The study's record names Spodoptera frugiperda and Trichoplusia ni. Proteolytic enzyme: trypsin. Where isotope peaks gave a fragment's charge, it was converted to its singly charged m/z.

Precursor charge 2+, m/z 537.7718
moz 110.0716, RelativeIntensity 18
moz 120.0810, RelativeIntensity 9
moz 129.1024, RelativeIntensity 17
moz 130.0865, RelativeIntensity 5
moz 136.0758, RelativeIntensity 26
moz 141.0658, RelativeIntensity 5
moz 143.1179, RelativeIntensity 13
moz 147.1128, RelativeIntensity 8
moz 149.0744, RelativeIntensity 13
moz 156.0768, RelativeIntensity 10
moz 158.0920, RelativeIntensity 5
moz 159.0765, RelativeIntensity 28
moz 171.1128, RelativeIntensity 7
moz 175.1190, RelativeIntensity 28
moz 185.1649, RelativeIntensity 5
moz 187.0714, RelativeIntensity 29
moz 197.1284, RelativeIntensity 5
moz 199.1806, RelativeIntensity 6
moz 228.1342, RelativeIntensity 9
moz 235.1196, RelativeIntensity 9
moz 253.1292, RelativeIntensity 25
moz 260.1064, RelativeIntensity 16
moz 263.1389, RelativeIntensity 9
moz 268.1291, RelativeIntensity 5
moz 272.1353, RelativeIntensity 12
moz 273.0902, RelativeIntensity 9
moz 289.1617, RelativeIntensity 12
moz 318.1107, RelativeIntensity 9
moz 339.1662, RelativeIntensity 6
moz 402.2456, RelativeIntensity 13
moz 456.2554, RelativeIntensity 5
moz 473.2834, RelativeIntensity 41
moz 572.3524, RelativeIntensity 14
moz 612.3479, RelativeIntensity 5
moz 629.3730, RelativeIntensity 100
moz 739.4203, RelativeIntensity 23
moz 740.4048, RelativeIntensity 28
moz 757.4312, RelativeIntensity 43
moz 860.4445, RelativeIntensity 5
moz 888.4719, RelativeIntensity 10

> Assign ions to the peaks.
175.12 [y1 +R] | 289.16 [y2 +N] | 402.25 [y3 +L] | 473.28 [y4 +A] | 572.35 [y5 +V] | 629.37 [y6 +G] | 757.43 [y7 +Q] | 888.47 [y8 +M] | 187.07 [b2 +DA] | 318.11 [b3 +M] | 158.09 [y1-NH3] | 272.14 [y2-NH3] | 456.26 [y4-NH3] | 612.35 [y6-NH3] | 740.40 [y7-NH3] | 159.08 [a2] | 143.12 [internal VA-CO] | 171.11 [internal VA] | 228.13 [internal LN] | 260.11 [internal MQ]

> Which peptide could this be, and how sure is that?
1. DAMQGVALNR (prob. 99%)

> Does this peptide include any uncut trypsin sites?
No site was missed.

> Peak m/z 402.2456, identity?
Ion y3 is the peak at m/z 402.2456: the last 3 residues (LNR), charge 1+.